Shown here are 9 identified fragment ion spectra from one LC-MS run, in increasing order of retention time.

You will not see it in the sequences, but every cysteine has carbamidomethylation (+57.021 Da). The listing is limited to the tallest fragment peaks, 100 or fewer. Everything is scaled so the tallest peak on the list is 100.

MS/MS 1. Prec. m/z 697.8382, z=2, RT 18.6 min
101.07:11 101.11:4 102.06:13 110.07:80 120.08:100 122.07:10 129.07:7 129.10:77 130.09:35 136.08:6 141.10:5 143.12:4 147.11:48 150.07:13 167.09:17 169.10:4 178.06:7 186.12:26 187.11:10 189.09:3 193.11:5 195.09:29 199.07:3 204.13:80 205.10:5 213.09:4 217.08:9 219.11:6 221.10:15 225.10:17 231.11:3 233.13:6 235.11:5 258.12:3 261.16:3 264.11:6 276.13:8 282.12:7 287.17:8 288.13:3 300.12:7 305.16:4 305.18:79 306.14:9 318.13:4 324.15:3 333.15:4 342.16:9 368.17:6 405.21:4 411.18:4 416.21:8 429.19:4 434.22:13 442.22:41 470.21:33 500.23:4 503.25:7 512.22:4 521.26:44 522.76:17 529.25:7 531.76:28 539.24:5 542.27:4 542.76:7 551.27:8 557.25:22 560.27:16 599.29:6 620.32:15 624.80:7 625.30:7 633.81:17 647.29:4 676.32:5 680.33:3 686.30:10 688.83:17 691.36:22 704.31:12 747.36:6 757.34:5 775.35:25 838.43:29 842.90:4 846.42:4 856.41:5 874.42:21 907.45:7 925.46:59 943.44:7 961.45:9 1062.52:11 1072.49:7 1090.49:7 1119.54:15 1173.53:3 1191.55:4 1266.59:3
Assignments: y(1) 147.11; y(2) 204.13; y(3) 305.18; y(4) 434.22; y(5) 521.26; y(6) 620.32; y(7) 691.36; y(8) 838.43; y(9) 925.46; y(10) 1062.52; y(10)++ 531.76; y(11) 1119.54; y(11)++ 560.27; y(12)++ 633.81; b(2) 129.07; b(3) 276.13; b(4) 333.15; b(5) 470.21; b(6) 557.25; b(7) 704.31; b(8) 775.35; b(9) 874.42; b(10) 961.45; b(11) 1090.49; b(12) 1191.55; y(1)-H2O 129.10; y(1)-NH3 130.09; y(2)-H2O 186.12; y(2)-NH3 187.11; y(3)-H2O 287.17; y(4)-H2O 416.21; y(5)-H2O 503.25; y(9)-H2O 907.45; y(10)-H2O++ 522.76; y(11)-H2O++ 551.27; y(12)-H2O++ 624.80; b(3)-H2O 258.12; b(6)-H2O 539.24; b(7)-H2O 686.30; b(8)-H2O 757.34; b(9)-H2O 856.41; b(10)-H2O 943.44; b(11)-H2O 1072.49; b(12)-H2O 1173.53; a(2) 101.07; a(4) 305.16; a(5) 442.22; a(6) 529.25; a(7) 676.32; a(8) 747.36; a(9) 846.42; precursor-H2O++ 688.83; int(GH-CO) 167.09; int(SE-CO) 189.09; int(GH) 195.09; int(SE-H2O) 199.07; int(FG) 205.10; int(SE) 217.08; int(AF) 219.11; int(HS) 225.10; int(SF) 235.11; int(GHS-H2O) 264.11; int(GHS) 282.12; int(SFA-H2O) 288.13; int(SET-H2O) 300.12; int(SFA) 306.14; int(SET) 318.13; int(FGH) 342.16; int(SFAV) 405.21; int(FGHS) 429.19; K immonium 101.11; E immonium 102.06; H immonium 110.07; F immonium 120.08; y(12)-H2O++ isotope 625.30
Proposed sequence: GAFGHSFAVSETGK
Est. probability: 99%

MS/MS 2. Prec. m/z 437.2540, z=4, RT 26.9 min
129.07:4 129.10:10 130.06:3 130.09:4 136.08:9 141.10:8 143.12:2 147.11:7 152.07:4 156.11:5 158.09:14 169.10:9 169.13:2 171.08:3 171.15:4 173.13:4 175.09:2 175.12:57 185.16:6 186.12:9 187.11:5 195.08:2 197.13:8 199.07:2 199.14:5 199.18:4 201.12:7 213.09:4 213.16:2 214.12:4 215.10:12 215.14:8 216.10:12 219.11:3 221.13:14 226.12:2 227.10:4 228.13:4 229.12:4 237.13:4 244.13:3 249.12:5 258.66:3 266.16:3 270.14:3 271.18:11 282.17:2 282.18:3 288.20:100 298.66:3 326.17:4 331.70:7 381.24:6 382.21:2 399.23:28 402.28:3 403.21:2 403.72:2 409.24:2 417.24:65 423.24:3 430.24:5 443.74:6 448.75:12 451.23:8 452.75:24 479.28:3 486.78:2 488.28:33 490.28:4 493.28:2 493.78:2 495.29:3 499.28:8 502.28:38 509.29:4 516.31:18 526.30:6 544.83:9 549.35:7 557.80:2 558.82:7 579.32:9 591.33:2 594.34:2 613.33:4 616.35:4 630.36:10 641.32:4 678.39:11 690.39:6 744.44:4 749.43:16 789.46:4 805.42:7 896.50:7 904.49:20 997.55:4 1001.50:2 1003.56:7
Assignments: y(1) 175.12; y(2) 288.20; y(3) 417.24; y(4) 516.31; y(4)++ 258.66; y(5) 630.36; b(2) 215.10; b(4) 451.23; b(4)++ 226.12; b(5) 579.32; b(7) 805.42; b(7)++ 403.21; b(8) 904.49; b(8)++ 452.75; b(9) 1003.56; b(9)++ 502.28; b(10)++ 558.82; y(1)-NH3 158.09; y(2)-NH3 271.18; y(3)-H2O 399.23; y(5)-NH3 613.33; b(8)-H2O++ 443.74; b(9)-H2O++ 493.28; a(2) 187.11; a(4) 423.24; int(VV-CO) 171.15; int(VI-CO) 185.16; int(NV-CO) 186.12; int(VV) 199.14; int(EV-CO) 201.12; int(VI) 213.16; int(NV) 214.12; int(PE) 227.10; int(IN) 228.13; int(EV) 229.12; int(VH) 237.13; int(HK) 266.16; int(PEV) 326.17; b(9)-H2O++ isotope 493.78
Proposed sequence: VDVHKPEVVINVEIR
Est. probability: 99%
Probable second peptide in the scan: TNVTFAEFVKR (3+), giving b(2) 216.10; y(3) 402.28; y(4) 549.35; y(5) 678.39; y(6) 749.43; y(7) 896.50; y(8) 997.55

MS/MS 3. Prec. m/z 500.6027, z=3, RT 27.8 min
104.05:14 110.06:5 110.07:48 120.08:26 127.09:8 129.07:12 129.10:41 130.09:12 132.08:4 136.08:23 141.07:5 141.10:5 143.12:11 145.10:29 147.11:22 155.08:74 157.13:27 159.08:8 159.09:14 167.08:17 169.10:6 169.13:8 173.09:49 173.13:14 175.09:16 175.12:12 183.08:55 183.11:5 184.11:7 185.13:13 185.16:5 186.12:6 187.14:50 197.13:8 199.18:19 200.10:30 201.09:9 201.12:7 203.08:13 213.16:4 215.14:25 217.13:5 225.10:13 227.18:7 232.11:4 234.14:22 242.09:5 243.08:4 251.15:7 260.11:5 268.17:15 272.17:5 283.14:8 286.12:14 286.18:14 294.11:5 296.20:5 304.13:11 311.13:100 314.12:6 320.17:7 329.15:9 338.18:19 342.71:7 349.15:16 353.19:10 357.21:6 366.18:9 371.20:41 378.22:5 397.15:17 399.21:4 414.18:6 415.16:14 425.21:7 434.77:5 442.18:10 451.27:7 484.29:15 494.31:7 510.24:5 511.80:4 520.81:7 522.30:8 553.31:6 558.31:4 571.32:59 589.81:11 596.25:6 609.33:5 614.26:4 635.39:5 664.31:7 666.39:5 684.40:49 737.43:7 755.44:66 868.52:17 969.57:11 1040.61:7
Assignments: y(1) 147.11; y(2) 234.14; y(3) 371.20; y(4) 484.29; y(5) 571.32; y(6) 684.40; y(6)++ 342.71; y(7) 755.44; y(7)++ 378.22; y(8) 868.52; y(8)++ 434.77; y(9) 969.57; y(10) 1040.61; y(10)++ 520.81; b(2) 201.09; b(3) 329.15; y(1)-H2O 129.10; y(1)-NH3 130.09; y(3)-H2O 353.19; y(5)-H2O 553.31; y(6)-H2O 666.39; y(7)-H2O 737.43; y(10)-H2O++ 511.80; b(2)-H2O 183.08; b(3)-H2O 311.13; b(4)-H2O 442.18; b(6)-H2O 614.26; a(2) 173.09; int(LA-CO) 157.13; int(LS-CO) 173.13; int(MA-CO) 175.09; int(LS-H2O) 183.11; int(LA) 185.13; int(TL-CO) 187.14; int(TL-H2O) 197.13; int(AQ) 200.10; int(LS) 201.12; int(MA) 203.08; int(TL) 215.14; int(HS) 225.10; int(QM-CO) 232.11; int(LH) 251.15; int(QM) 260.11; int(ATL-H2O) 268.17; int(MAT-H2O) 286.12; int(ATL) 286.18; int(MAT) 304.13; int(SLH-H2O) 320.17; int(SLH) 338.18; int(ATLA) 357.21; int(SLHS) 425.21; int(LSLH) 451.27; M immonium 104.05; H immonium 110.07
Proposed sequence: EAQMATLALSLHSK
Est. probability: 99%

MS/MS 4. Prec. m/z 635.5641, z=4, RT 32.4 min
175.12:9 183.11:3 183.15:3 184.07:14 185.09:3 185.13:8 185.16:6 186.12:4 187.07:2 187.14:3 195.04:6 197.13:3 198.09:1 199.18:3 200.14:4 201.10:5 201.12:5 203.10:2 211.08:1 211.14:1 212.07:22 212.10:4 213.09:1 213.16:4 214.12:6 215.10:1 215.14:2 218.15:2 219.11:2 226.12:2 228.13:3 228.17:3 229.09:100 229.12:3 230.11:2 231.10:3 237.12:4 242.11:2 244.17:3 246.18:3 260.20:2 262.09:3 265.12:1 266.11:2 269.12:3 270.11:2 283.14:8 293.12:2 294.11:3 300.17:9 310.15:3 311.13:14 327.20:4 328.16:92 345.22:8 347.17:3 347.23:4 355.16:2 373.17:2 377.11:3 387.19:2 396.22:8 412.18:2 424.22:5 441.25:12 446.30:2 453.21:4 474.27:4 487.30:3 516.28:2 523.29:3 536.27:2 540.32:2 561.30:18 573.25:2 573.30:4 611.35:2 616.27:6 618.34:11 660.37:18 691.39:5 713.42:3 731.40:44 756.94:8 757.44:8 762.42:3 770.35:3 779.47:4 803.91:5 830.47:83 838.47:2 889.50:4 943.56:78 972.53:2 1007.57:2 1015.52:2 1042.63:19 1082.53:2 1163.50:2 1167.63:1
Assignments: y(2) 246.18; y(3) 347.23; y(4) 446.30; y(6) 618.34; y(9) 889.50; y(16)++ 803.91; b(2) 201.12; b(4) 453.21; b(5) 616.27; b(7) 770.35; b(10) 1163.50; y(2)-H2O 228.17; y(4)-NH3++ 215.14; y(7)-H2O 713.42; y(10)-H2O 972.53; b(2)-H2O 183.11; b(10)-H2O++ 573.25
Proposed sequence: VTDHYPGYTEVDATTGTIGDVTVK
Est. probability: 90%
Probable second peptide in the scan: NNVIVAVSEGIR (2+), giving y(1) 175.12; b(2) 229.09; b(3) 328.16; y(3) 345.22; b(4) 441.25; y(4) 474.27; b(5) 540.32; y(5) 561.30; b(6) 611.35; y(6) 660.37; y(7) 731.40; y(8) 830.47; y(9) 943.56; y(10) 1042.63

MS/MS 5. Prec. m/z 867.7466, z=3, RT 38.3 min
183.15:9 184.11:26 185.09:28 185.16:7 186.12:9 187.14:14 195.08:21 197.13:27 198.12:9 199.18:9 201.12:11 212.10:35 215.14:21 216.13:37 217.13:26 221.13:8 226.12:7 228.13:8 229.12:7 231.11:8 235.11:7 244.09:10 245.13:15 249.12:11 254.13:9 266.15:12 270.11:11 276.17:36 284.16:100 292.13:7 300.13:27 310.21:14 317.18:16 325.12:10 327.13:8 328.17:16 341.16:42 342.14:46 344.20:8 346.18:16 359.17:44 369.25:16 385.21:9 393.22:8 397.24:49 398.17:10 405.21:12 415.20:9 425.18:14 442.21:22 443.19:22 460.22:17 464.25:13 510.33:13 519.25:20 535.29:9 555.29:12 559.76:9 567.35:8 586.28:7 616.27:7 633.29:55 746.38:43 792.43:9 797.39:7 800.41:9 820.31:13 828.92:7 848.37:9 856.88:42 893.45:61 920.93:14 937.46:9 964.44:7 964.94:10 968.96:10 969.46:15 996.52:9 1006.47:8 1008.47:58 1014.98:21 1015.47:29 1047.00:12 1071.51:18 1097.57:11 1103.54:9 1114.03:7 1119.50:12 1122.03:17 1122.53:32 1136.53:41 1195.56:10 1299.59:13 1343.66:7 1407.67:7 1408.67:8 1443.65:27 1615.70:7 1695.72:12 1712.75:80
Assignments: y(2) 276.17; y(3) 405.21; y(4) 519.25; y(5) 633.29; y(6) 746.38; y(7) 893.45; y(8) 1008.47; y(9) 1136.53; y(10) 1299.59; y(12) 1443.65; y(14) 1615.70; y(15) 1712.75; y(15)++ 856.88; y(16)++ 920.93; y(17)++ 964.44; y(19)++ 1071.51; y(20)++ 1122.03; y(21)++ 1195.56; b(2) 212.10; b(3) 359.17; b(4) 460.22; b(15)++ 797.39; y(5)-NH3 616.27; y(9)-NH3 1119.50; y(9)-H2O++ 559.76; y(15)-NH3 1695.72; y(15)-NH3++ 848.37; b(2)-NH3 195.08; b(3)-H2O 341.16; b(3)-NH3 342.14; b(4)-H2O 442.21; b(4)-NH3 443.19; b(5)-H2O 555.29; a(2) 184.11; int(TL-CO) 187.14; int(TL-H2O) 197.13; int(SK-H2O) 198.12; int(TL) 215.14; int(SK) 216.13; int(PF-CO) 217.13; int(FT-CO) 221.13; int(LN) 228.13; int(FT-H2O) 231.11; int(QD) 244.09; int(PF) 245.13; int(FT) 249.12; int(PGD) 270.11; int(YQ) 292.13; int(TSK) 317.18; int(PGDG) 327.13; int(PFT-H2O) 328.17; int(PFT) 346.18; y(17)++ isotope 964.94; y(20)++ isotope 1122.53
Proposed sequence: NPFTLTSKPGDGSYQDFLNNETR
Est. probability: 99%

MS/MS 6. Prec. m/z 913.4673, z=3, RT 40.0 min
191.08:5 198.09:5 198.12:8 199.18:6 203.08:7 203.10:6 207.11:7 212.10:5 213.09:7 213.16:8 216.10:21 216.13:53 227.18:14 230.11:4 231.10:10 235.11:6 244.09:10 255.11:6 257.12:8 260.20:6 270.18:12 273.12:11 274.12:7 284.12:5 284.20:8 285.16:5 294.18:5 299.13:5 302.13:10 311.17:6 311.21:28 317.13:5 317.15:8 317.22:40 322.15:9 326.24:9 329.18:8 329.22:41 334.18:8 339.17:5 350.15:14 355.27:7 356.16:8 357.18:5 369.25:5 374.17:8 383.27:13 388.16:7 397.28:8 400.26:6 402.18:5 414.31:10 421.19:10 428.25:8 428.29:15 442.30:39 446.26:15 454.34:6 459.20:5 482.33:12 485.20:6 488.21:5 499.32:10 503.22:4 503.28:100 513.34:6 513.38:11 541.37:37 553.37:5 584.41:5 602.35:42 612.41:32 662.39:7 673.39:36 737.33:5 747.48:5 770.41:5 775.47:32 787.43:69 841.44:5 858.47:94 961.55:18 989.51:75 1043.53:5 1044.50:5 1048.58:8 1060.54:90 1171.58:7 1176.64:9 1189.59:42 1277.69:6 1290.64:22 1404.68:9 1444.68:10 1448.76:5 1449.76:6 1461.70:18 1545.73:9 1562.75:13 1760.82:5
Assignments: y(2) 260.20; y(3) 317.22; y(4) 446.26; y(5) 503.28; y(6) 602.35; y(7) 673.39; y(8) 787.43; y(9) 858.47; y(10) 989.51; y(11) 1060.54; y(12) 1189.59; y(13) 1290.64; y(14) 1404.68; y(15) 1461.70; y(16) 1562.75; b(2) 216.13; b(3) 329.22; b(4) 442.30; b(5) 541.37; b(6) 612.41; b(7) 775.47; b(8) 961.55; b(9) 1048.58; b(10) 1176.64; b(11) 1277.69; b(13) 1448.76; y(4)-H2O 428.25; y(8)-NH3 770.41; y(9)-NH3 841.44; y(11)-NH3 1043.53; y(12)-H2O 1171.58; y(15)-NH3 1444.68; y(16)-NH3 1545.73; y(18)-NH3 1760.82; b(2)-H2O 198.12; b(3)-H2O 311.21; a(4) 414.31; a(5) 513.38; a(6) 584.41; a(7) 747.48; int(SQ-H2O) 198.09; int(II-CO) 199.18; int(AM) 203.08; int(TE-CO) 203.10; int(AY-CO) 207.11; int(QT-H2O) 212.10; int(TE-H2O) 213.09; int(IV) 213.16; int(SQ) 216.10; int(II) 227.18; int(QT) 230.11; int(TE) 231.10; int(AY) 235.11; int(GEG) 244.09; int(TGN-H2O) 255.11; int(ANA) 257.12; int(TGN) 273.12; int(WS) 274.12; int(TEA-H2O) 284.12; int(IVA) 284.20; int(NAV) 285.16; int(SQT-H2O) 299.13; int(TEA) 302.13; int(MAN) 317.13; int(SQT) 317.15; int(YW-CO) 322.15; int(IIV) 326.24; int(VAY) 334.18; int(YW) 350.15; int(KII) 355.27; int(AVGE) 357.18; int(SQTG) 374.17; int(AMAN) 388.16; int(IIVA) 397.28; int(WSQ) 402.18; int(AYW) 421.19; int(KIIV) 454.34; int(WSQT) 503.22; b(13) isotope 1449.76
Proposed sequence: SKIIVAYWSQTGNTEAMANAVGEGIK
Est. probability: 99%

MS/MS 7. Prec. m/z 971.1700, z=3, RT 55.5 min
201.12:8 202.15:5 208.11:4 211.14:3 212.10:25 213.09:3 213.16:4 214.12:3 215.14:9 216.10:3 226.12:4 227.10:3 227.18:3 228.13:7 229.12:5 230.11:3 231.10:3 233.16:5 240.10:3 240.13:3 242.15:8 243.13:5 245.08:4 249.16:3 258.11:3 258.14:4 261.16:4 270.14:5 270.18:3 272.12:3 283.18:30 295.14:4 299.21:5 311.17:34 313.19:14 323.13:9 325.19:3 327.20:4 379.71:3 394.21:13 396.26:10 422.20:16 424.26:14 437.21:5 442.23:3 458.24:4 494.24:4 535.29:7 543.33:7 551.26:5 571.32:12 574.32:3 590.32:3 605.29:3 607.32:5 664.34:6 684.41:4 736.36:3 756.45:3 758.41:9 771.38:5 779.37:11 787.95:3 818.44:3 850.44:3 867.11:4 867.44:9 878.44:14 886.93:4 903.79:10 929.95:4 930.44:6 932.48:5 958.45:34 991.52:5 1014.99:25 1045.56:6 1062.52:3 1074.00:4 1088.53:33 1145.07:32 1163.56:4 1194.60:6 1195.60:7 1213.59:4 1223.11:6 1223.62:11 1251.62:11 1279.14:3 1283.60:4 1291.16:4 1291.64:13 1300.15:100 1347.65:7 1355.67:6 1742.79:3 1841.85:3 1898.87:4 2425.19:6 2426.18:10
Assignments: y(3) 437.21; y(4) 494.24; y(5) 607.32; y(6) 736.36; y(12)++ 771.38; y(15)++ 929.95; y(16)++ 958.45; y(17)++ 1014.99; y(18)++ 1088.53; y(19)++ 1145.07; y(20)++ 1194.60; y(21)++ 1223.11; y(22)++ 1251.62; y(23)++ 1300.15; y(23)+++ 867.11; b(3) 313.19; y(15)-NH3 1841.85; y(16)-NH3 1898.87; y(23)-H2O++ 1291.16; y(23)-NH3++ 1291.64; y(24)-NH3++ 1355.67; int(PGG) 212.10; int(GGV) 214.12; int(IGS-H2O) 240.13; int(IGS) 258.14; int(GVL) 270.18; int(PGGV) 311.17; int(GGVL) 327.20; int(PGGVL) 424.26; int(PGGVLF) 571.32; y(23)+++ isotope 867.44; y(21)++ isotope 1223.62
Proposed sequence: ALQPGGVLFIGSTEQIMNYRELGFDR
Est. probability: 99%

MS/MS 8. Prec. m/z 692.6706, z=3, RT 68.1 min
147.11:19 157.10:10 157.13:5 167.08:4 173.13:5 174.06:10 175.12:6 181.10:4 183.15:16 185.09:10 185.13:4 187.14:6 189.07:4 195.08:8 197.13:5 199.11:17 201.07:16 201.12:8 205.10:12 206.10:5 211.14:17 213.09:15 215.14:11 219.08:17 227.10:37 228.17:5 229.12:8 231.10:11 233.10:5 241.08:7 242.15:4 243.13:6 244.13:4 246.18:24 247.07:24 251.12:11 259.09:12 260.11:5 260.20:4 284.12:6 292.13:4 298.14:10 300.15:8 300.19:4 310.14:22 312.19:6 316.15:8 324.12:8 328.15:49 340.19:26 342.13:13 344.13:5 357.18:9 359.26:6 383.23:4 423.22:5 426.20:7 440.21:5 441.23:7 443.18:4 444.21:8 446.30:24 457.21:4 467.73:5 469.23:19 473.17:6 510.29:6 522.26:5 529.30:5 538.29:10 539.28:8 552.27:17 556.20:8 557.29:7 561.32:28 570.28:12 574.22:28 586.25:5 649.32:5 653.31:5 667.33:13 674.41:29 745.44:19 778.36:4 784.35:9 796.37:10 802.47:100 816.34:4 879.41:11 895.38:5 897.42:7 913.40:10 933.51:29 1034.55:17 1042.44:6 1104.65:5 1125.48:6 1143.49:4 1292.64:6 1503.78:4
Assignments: y(1) 147.11; y(2) 246.18; y(3) 359.26; y(4) 446.30; y(5) 561.32; y(6) 674.41; y(7) 745.44; y(8) 802.47; y(9) 933.51; y(10) 1034.55; y(12) 1292.64; b(2) 247.07; b(3) 344.13; b(4) 473.17; b(5) 574.22; b(7) 784.35; b(8) 913.40; b(9) 1042.44; b(10) 1143.49; y(2)-H2O 228.17; y(4)-NH3++ 215.14; b(5)-H2O 556.20; b(8)-H2O 895.38; b(10)-H2O 1125.48; a(2) 219.08; int(GAL) 242.15; int(MGA) 260.11; int(LDS-H2O) 298.14; int(ALD) 300.15; int(SIV) 300.19; int(PET-H2O) 310.14; int(TPL) 312.19; int(LDS) 316.15; int(DPE-H2O) 324.12; int(PET) 328.15; int(PLE) 340.19; int(DPE) 342.13; int(GALD) 357.18; int(ETPL) 441.23; int(DPET) 443.18; int(PLEE) 469.23; int(PETPL) 538.29; int(PLEET) 570.28; int(PETPLE) 667.33
Proposed sequence: MDPETPLEETMGALDSIVK
Est. probability: 99%

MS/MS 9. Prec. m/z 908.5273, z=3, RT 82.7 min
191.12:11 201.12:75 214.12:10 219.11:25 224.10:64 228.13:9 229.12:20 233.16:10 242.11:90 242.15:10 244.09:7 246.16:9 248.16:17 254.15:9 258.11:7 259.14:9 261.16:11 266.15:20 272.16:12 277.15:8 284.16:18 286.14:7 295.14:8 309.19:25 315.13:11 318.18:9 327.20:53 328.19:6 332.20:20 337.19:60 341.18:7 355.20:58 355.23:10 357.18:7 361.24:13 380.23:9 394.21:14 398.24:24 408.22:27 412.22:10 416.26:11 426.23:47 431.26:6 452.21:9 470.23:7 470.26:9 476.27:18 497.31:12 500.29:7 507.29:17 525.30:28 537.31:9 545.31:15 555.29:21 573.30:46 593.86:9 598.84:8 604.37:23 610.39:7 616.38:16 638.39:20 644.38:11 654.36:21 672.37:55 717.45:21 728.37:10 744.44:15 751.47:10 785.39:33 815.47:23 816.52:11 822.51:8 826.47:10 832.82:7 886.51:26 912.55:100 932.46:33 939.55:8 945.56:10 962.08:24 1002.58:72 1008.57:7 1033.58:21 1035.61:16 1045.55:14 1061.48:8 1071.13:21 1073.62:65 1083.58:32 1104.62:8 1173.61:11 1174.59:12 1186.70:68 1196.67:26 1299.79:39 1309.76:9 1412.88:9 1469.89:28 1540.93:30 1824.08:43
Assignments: y(2) 248.16; y(3) 361.24; y(4) 476.27; y(5) 604.37; y(6) 717.45; y(7) 816.52; y(8) 945.56; y(9) 1002.58; y(10) 1073.62; y(10)++ 537.31; y(11) 1186.70; y(11)++ 593.86; y(12) 1299.79; y(13) 1412.88; y(14) 1469.89; y(15) 1540.93; y(18) 1824.08; y(18)++ 912.55; y(19)++ 962.08; y(20)++ 1035.61; y(21)++ 1071.13; b(2) 229.12; b(5) 470.23; b(5)-H2O 452.21; a(2) 201.12; int(PGS-H2O) 224.10; int(VAG) 228.13; int(PGS) 242.11; int(AGL) 242.15; int(SIA-H2O) 254.15; int(AGE) 258.11; int(VPS-H2O) 266.15; int(SIA) 272.16; int(VPS) 284.16; int(GEV) 286.14; int(AFV) 318.18; int(IAF) 332.20; int(IPGS) 355.20; int(AGEV) 357.18; int(PSVAG) 412.22; int(PGSIA) 426.23; int(IAFV) 431.26; int(PSVAGL) 525.30; int(PGSIAF) 573.30
Proposed sequence: DIPGSIAFVPSVAGLILAGEVIKDLTK
Est. probability: 99%

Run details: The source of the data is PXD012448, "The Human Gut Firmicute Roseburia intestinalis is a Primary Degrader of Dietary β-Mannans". Derived from Roseburia intestinalis L1-82. Digestion enzyme: trypsin. Spectra were recorded on Q Exactive using HCD fragmentation.